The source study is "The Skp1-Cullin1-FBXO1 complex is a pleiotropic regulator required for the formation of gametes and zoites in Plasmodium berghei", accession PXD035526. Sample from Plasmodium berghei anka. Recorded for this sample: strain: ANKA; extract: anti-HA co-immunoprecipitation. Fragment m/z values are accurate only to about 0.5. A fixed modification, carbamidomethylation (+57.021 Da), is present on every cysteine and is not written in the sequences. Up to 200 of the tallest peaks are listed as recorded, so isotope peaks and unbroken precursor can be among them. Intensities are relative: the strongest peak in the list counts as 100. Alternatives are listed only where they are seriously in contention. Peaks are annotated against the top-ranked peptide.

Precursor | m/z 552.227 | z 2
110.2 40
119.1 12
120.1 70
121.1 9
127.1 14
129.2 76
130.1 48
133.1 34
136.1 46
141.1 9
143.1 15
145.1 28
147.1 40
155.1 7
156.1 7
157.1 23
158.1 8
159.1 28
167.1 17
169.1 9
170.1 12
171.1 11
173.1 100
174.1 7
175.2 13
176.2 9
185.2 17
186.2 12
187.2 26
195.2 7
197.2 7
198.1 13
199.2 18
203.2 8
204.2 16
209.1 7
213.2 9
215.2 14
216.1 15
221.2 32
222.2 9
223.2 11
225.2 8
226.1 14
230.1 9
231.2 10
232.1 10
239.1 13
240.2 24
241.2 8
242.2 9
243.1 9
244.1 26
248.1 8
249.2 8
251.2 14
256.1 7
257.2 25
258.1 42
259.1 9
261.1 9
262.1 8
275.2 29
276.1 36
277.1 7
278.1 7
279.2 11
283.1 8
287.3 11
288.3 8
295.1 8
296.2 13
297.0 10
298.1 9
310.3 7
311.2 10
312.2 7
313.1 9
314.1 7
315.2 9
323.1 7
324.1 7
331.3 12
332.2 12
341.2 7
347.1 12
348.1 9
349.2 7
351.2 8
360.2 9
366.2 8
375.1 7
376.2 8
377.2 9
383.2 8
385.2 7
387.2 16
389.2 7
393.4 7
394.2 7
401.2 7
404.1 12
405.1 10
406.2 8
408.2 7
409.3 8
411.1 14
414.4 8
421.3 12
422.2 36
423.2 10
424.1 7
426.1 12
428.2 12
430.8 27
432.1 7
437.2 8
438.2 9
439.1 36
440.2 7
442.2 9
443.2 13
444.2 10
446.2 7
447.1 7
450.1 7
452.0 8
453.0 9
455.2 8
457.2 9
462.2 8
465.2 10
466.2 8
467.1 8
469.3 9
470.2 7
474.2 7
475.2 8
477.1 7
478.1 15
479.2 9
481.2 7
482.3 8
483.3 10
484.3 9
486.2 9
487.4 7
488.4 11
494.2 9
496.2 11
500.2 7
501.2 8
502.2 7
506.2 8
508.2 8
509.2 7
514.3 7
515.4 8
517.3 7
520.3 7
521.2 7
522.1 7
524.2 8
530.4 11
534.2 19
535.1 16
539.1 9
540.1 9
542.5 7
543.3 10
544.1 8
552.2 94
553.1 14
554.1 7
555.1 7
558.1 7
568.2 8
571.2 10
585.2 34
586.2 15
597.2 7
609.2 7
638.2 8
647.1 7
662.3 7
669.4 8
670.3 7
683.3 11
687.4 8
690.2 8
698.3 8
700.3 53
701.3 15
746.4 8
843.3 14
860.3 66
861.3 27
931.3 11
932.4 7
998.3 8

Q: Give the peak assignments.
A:
- 120.1: imm F
- 129.2: y1-H2O
- 136.1: imm Y
- 145.1: a2
- 147.1: y1
- 155.1: b2-H2O
- 173.1: b2
- 216.1: a3
- 226.1: b3-H2O
- 244.1: b3
- 257.2: y2-H2O
- 258.1: y2-NH3
- 275.2: y2
- 404.1: b4
- 422.2: y3
- 423.2: y3 13C
- 543.3: p-H2O(2+)
- 585.2: y4
- 586.2: y4 13C
- 700.3: y5
- 701.3: y5 13C
- 860.3: y6
- 861.3: y6 13C
- 931.3: y7
- 932.4: y7 13C

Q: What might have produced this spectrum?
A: DGACDYFQK - 99%

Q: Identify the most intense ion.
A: mz=173.1; ion=b2; description=the first 2 residues (DG), charge 1+

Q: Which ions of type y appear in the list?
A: y1, y2, y3, y4, y5, y6 and y7.

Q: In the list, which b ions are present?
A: b2, b3 and b4.

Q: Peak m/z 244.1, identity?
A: Ion b3 is the peak at m/z 244.1: the first 3 residues (DGA), charge 1+.